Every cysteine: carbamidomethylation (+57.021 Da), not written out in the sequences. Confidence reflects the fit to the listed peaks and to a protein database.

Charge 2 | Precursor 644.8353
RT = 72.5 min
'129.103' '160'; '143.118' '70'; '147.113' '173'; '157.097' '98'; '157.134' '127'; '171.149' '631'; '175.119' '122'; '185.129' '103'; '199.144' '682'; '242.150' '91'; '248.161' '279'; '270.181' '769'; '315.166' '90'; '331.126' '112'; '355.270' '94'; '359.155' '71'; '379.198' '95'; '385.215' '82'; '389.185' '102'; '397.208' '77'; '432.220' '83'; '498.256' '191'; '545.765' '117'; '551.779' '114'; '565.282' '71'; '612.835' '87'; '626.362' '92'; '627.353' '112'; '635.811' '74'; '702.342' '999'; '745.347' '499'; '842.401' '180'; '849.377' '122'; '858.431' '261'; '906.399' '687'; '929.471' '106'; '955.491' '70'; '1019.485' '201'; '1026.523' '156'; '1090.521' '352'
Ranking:
1. VVALGM[Oxidation]PSDQQK, 99%
Error: +5.2 ppm
Bond coverage: 6 of 11
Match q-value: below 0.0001
Residues the ladder does not order: P7-Q11
Fragment annotation:
y6	702.34
b3	270.18
y8	906.40
b2	199.14
a2	171.15
y10	1090.52
y9	1019.49
y8-64	842.40
y1	147.11
y1-18	129.10
y10-64	1026.52
internal AL-28	157.13
y7	849.38
y10(2+)	545.77
internal SDQ	331.13
internal AL	185.13
internal ALGM[Oxidation]	389.19
internal ALG	242.15
precursor-64(2+)	612.84
y9-64	955.49
Further peaks fit a co-eluting peptide: VGSDALTPDEQR, charge 2, m/z 644.31; its peaks: b2 157.10, y1 175.12, b4 359.16, y3 432.22, y6 745.35, y7 858.43, y8 929.47

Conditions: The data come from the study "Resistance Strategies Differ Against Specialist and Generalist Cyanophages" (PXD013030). Recorded for this sample: organism: Synechococcus; treatment: cyanophage infection. Digestion of the proteins employed trypsin. Instrument: Q Exactive, HCD.